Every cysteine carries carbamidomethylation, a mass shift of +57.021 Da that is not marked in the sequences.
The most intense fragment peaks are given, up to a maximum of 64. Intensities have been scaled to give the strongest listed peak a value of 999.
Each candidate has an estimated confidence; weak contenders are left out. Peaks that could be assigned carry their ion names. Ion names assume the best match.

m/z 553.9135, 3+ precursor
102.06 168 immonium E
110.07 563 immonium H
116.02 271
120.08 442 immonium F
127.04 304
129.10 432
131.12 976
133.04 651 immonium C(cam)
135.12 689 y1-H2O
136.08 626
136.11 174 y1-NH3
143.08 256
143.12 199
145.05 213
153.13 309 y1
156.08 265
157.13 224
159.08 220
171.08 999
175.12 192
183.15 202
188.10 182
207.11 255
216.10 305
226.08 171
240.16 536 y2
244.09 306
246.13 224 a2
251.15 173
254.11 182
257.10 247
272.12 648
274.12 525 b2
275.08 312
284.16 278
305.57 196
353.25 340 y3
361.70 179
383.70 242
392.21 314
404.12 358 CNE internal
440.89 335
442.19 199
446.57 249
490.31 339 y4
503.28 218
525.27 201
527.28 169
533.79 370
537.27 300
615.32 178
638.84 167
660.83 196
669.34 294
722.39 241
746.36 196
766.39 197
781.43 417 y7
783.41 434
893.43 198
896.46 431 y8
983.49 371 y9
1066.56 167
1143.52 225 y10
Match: LCNECSDGSFHLSK(+6)
How sure: 99%
Molecular formula: C61[13C]6H104N20O25S2
Calculated mass: 1658.7124 Da
Mass error: +3.8 ppm
Matched intensity: 33%
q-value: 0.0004
Organism: Mus musculus
Precursor neutral mass: 1658.719 Da

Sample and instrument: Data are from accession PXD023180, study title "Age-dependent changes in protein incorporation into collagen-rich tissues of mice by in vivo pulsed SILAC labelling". Sample organism: Mus musculus. Sample details: treatment: pulsed SILAC heavy lysine diet. Proteolysis was carried out with trypsin. The peptide ions were fragmented by HCD.